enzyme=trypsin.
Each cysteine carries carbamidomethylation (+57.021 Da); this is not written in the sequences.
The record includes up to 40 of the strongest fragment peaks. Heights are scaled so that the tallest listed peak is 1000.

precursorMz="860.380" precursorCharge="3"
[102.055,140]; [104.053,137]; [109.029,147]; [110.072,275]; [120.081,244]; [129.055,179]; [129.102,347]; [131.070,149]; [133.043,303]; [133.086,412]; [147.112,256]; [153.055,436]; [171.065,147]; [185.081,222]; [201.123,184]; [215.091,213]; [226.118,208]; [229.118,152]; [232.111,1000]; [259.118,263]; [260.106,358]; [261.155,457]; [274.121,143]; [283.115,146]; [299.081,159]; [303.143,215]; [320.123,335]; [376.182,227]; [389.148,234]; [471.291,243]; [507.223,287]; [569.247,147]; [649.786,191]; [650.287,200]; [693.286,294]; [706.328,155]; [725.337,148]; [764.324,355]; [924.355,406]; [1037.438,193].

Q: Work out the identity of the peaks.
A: 147.112 (y1+ +K), 261.155 (y3+ +GG), 376.182 (y4+ +D), 507.223 (y5+ +M), 693.286 (y7+ +GE), 764.324 (y8+ +A), 924.355 (y9+ +C), 1037.438 (y10+ +L), 260.106 (b2+ +CV), 389.148 (b3+ +E), 725.337 (b6+ +AHK), 649.786 (b11++), 706.328 (b12++ +L), 129.102 (y1-H2O+), 133.043 (a1+), 232.111 (a2+), 201.123 (internal-VT), 229.118 (internal-VE), 274.121 (internal-LC), 102.055 (imm E), 104.053 (imm M), 110.072 (imm H), 650.287 (b11++ isotope)

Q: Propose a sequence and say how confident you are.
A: CVEAHKEEVTDLMLCAGEMDGGK (almost certain)